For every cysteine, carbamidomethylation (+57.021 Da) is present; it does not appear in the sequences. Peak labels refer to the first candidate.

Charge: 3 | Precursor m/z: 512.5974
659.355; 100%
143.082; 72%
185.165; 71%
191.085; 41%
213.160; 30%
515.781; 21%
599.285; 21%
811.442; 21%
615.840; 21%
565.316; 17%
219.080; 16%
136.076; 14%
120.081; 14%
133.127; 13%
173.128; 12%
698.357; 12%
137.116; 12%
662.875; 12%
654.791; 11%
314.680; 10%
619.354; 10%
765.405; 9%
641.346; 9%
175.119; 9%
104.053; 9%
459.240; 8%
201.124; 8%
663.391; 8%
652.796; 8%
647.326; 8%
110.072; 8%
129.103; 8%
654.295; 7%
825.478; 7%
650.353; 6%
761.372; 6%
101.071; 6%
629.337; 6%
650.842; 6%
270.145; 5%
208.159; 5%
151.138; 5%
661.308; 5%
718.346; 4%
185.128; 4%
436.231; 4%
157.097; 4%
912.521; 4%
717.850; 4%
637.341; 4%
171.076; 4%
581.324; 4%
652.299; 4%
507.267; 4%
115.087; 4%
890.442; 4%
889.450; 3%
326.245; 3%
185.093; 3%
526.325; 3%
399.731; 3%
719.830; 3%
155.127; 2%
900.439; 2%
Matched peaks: y12^2 659.36, internal VI-28 185.17, a2 191.09, internal VI 213.16, y9^2 515.78, b12-17^2 599.29, y11^2 615.84, y10^2 565.32, b2 219.08, imm(F) 120.08, internal TV-28 173.13, y1 175.12, imm(M) 104.05, y8^2 459.24, internal TV 201.12, y6 647.33, y12-18^2 650.35, y7 761.37, y12-17^2 650.84, y4 436.23, y9-17^2 507.27, b8 889.45, y8-17 900.44
Potential peptides:
1) SMSTVIRNPNGGFR (0.99)
PTMs: none
Formula: C64H106N22O20S
Intensity explained: 56%
Cleavages seen: 9 of 13
Protein: Plasma membrane calcium-transporting ATPase 4 (ATP2B4, P23634)
Position in protein: 574-587
Measured neutral mass: 1534.770 Da
Order not shown by the fragments: S1-M2, P9-N10, G11-F13

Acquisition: The sample was taken from Homo sapiens. Recorded for this sample: extract: whole proteome; method: triplex SILAC (light/medium/heavy), basic reversed-phase fractionation, Q Exactive; silac mix: light DMSO, medium lenalidomide 1 uM, heavy lenalidomide 10 uM; fraction: 08. Proteolysis: trypsin. Ions fragmented via HCD.